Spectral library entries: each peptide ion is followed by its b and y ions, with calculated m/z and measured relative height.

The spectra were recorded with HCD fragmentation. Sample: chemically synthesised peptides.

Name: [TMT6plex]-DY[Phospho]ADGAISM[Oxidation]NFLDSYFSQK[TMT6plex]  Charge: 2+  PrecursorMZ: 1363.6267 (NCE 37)
345.20, 430 = b1; 376.28, 689 = y1; 504.33, 290 = y2;
588.23, 240 = b2; 591.37, 599 = y3; 659.26, 190 = b3;
738.43, 420 = y4; 774.29, 999 = b4; 831.31, 230 = b5;
901.50, 190 = y5; 902.35, 609 = b6; 988.53, 689 = y6;
1015.43, 460 = b7; 1102.47, 50 = b8; 1103.56, 280 = y7;
1216.64, 140 = y8; 1477.75, 80 = y10

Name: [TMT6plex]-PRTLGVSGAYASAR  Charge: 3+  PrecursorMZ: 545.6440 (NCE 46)
175.12, 999 = y1; 242.17, 210 = b2^2; 246.16, 130 = y2;
284.15, 10 = y5^2; 292.69, 100 = b3^2; 333.19, 240 = y3;
349.23, 40 = b4^2; 377.74, 270 = b5^2; 404.23, 509 = y4;
427.28, 80 = b6^2; 470.79, 210 = b7^2; 483.32, 50 = b2;
499.30, 699 = b8^2; 534.82, 500 = b9^2; 584.37, 30 = b3;
616.35, 100 = b10^2; 638.33, 130 = y6; 651.87, 20 = b11^2;
695.35, 270 = y7; 697.46, 30 = b4; 754.48, 170 = b5;
782.38, 450 = y8; 853.55, 30 = b6; 881.45, 50 = y9;
938.47, 160 = y10; 997.60, 110 = b8; 1051.55, 70 = y11;
1068.64, 120 = b9; 1152.60, 50 = y12; 1231.70, 20 = b10

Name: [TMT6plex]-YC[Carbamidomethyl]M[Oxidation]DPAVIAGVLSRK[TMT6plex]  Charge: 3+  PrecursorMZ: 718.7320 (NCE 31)
366.75, 10 = y4^2; 376.28, 280 = y1; 393.23, 100 = b1;
444.80, 30 = y6^2; 480.31, 30 = y7^2; 536.86, 50 = y8^2;
553.26, 40 = b2; 586.39, 30 = y9^2; 619.41, 20 = y3;
670.43, 999 = y11^2; 727.95, 50 = y12^2; 732.49, 20 = y4;
801.47, 30 = y13^2; 815.33, 240 = b4; 881.48, 90 = y14^2;
888.58, 80 = y6; 889.96, 50 = b14^2; 959.62, 100 = y7;
983.42, 100 = b6; 1072.70, 80 = y8; 1082.48, 80 = b7;
1195.57, 10 = b8; 1339.86, 40 = y11

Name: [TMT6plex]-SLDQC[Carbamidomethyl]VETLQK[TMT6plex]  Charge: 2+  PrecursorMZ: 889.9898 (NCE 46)
317.20, 579 = b1; 376.28, 300 = y1; 430.29, 220 = b2;
504.33, 140 = y2; 545.31, 999 = b3; 617.42, 70 = y3;
673.37, 260 = b4; 718.47, 40 = y4; 833.40, 250 = b5;
847.51, 30 = y5; 932.47, 60 = b6; 946.58, 10 = y6;
1061.51, 90 = b7; 1162.56, 20 = b8

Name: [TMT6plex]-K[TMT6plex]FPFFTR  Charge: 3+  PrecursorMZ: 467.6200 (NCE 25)
175.12, 599 = y1; 276.17, 20 = y2; 294.22, 470 = b1^2;
334.18, 50 = y5^2; 367.75, 999 = b2^2; 416.28, 30 = b3^2;
423.24, 40 = y3; 489.81, 519 = b4^2; 563.35, 819 = b5^2;
570.30, 70 = y4; 587.43, 40 = b1; 613.87, 999 = b6^2;
667.36, 639 = y5; 734.50, 40 = b2; 814.42, 230 = y6

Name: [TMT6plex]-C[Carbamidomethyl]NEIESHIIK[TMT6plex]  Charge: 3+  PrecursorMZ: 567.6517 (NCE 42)
370.26, 50 = y4^2; 376.28, 659 = y1; 390.20, 90 = b1;
489.36, 999 = y2; 504.24, 180 = b2; 550.26, 40 = b7^2;
602.44, 480 = y3; 633.29, 649 = b3; 739.50, 40 = y4;
746.37, 250 = b4; 826.53, 30 = y5; 875.41, 340 = b5;
955.58, 20 = y6; 962.45, 260 = b6

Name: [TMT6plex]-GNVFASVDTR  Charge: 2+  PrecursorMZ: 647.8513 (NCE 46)
175.12, 380 = y1; 276.17, 999 = y2; 287.19, 120 = b1;
391.19, 20 = y3; 401.23, 400 = b2; 490.26, 10 = y4;
500.30, 350 = b3; 647.37, 210 = b4; 718.41, 100 = b5;
795.40, 10 = y7; 805.44, 50 = b6; 1019.54, 10 = b8

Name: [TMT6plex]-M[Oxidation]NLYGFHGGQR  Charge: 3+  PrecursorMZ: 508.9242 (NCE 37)
175.12, 310 = y1; 277.64, 629 = y5^2; 303.18, 30 = y2;
351.18, 70 = y6^2; 360.20, 90 = y3; 377.21, 60 = b1;
379.69, 70 = y7^2; 417.22, 999 = y4; 461.22, 50 = y8^2;
491.25, 440 = b2; 554.28, 500 = y5; 574.78, 20 = y10^2;
604.33, 250 = b3; 701.35, 100 = y6; 758.37, 470 = y7;
767.40, 50 = b4; 824.42, 170 = b5; 921.43, 160 = y8;
971.49, 70 = b6; 1034.52, 10 = y9; 1148.56, 20 = y10

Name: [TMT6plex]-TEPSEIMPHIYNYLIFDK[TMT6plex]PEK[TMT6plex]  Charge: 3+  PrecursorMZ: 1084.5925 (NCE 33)
331.22, 90 = b1; 376.28, 420 = y1; 460.26, 430 = b2;
480.32, 999 = y4^2; 602.37, 460 = y3; 611.37, 150 = y6^2;
626.32, 709 = b9^2; 667.91, 80 = y7^2; 682.86, 300 = b10^2;
764.39, 220 = b11^2; 773.39, 230 = b5; 821.41, 340 = b12^2;
863.00, 70 = y10^2; 886.47, 270 = b6; 902.94, 420 = b13^2;
944.53, 100 = y11^2; 959.48, 190 = b14^2; 959.63, 300 = y4;
1001.08, 150 = y12^2; 1016.03, 150 = b15^2; 1017.51, 759 = b7;
1074.66, 120 = y5; 1118.13, 180 = y14^2; 1147.07, 100 = b17^2;
1183.65, 80 = y15^2; 1221.72, 290 = y6; 1334.81, 160 = y7;
1396.76, 120 = y19^2

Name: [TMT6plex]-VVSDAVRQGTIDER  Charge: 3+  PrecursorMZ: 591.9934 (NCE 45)
175.12, 500 = y1; 304.16, 999 = y2; 329.24, 210 = b1;
419.19, 30 = y3; 428.31, 100 = b2; 478.79, 30 = b7^2;
515.34, 50 = b3; 532.27, 10 = y4; 571.33, 20 = b9^2;
572.81, 40 = y10^2; 621.85, 30 = b10^2; 630.37, 470 = b4;
633.32, 20 = y5; 690.34, 70 = y6; 701.40, 190 = b5;
735.91, 40 = b12^2; 818.40, 40 = y7; 1242.70, 30 = b10

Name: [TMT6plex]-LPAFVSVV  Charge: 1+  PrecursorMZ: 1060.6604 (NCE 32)
217.15, 20 = y2; 304.19, 20 = y3; 343.25, 999 = b1;
403.26, 20 = y4; 440.31, 60 = b2; 511.34, 300 = b3;
550.32, 20 = y5; 658.41, 599 = b4; 718.41, 190 = y7;
757.48, 480 = b5; 844.51, 330 = b6; 943.58, 140 = b7

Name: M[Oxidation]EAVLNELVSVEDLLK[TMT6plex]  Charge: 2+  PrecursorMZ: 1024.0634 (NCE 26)
277.09, 140 = b2; 348.12, 260 = b3; 376.28, 380 = y1;
447.19, 310 = b4; 489.36, 160 = y2; 560.27, 80 = b5;
602.44, 80 = y3; 717.47, 50 = y4; 803.36, 50 = b7;
846.51, 400 = y5; 916.44, 140 = b8; 945.58, 80 = y6;
1032.61, 999 = y7; 1131.68, 410 = y8; 1244.77, 250 = y9;
1373.81, 70 = y10; 1487.85, 250 = y11; 1600.94, 230 = y12

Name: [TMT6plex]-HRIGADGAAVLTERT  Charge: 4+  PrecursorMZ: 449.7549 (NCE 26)
253.63, 20 = y4^2; 276.17, 20 = y2; 310.17, 40 = y5^2;
405.21, 110 = y3; 440.25, 70 = b6^2; 468.76, 60 = b7^2;
504.28, 300 = b8^2; 506.26, 430 = y4; 539.80, 999 = b9^2;
589.34, 529 = b10^2; 619.34, 250 = y5; 645.88, 40 = b11^2;
718.41, 20 = y6; 1078.60, 20 = b9